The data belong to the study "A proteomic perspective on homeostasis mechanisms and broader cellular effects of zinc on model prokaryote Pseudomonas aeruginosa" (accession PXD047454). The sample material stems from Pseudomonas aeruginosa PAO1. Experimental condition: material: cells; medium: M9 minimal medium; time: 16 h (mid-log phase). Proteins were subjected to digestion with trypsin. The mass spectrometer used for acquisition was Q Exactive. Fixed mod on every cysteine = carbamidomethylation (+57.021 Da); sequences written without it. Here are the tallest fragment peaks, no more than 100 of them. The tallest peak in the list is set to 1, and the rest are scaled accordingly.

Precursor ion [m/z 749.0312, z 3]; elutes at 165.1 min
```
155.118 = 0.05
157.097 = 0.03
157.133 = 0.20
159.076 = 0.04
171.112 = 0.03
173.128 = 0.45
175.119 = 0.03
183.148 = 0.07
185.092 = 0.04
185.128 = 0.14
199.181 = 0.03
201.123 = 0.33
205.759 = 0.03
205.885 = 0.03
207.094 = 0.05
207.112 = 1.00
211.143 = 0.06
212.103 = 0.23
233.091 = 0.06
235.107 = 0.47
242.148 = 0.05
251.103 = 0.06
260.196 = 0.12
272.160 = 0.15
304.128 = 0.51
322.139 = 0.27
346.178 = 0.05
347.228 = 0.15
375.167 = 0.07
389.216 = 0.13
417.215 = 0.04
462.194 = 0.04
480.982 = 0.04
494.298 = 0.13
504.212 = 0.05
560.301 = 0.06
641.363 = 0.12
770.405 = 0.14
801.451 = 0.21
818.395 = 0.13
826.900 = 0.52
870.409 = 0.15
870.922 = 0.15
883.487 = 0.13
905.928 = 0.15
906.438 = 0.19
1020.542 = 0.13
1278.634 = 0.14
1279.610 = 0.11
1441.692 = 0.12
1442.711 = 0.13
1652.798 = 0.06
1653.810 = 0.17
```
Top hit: AYSIASPNYEEHLEFFSIK
Confidence: near certain, 99%
Competing matches: none in contention
Modifications: none
Monoisotopic mass: 2244.0739 Da
Precursor mass error: -0.9 ppm
Share of listed intensity explained: 81%
Bonds covered: 14 of 18
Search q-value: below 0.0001
Source protein: Ferredoxin--NADP reductase (fpr, Q9HYK7)
Position in protein: 52-70
Protein's organism: Pseudomonas aeruginosa
Stretches of unproven order: A1-Y2, P7-N8, I18-K19
Annotation: 157.10 is int(SP-CO), 157.13 is int(IA-CO), 159.08 is int(AS), 173.13 is int(SI-CO), 185.09 is int(SP), 185.13 is int(IA), 201.12 is int(SI), 207.11 is a2+, 212.10 is int(PN), 233.09 is int(YS-H2O), 235.11 is b2+, 251.10 is int(YS), 260.20 is y2+, 272.16 is int(SIA), 304.13 is b3-H2O+, 322.14 is b3+, 347.23 is y3+, 375.17 is int(PNY), 417.22 is b4-H2O+, 462.19 is int(SPNY), 494.30 is y4+, 641.36 is y5+, 770.41 is y6+, 818.40 is y13-NH3++, 826.90 is y13++, 870.41 is y14++, 883.49 is y7+, 905.93 is y15++, 906.44 is y15++ iso1, 1020.54 is y8+, 1278.63 is y10+, 1441.69 is y11+, 1652.80 is y13+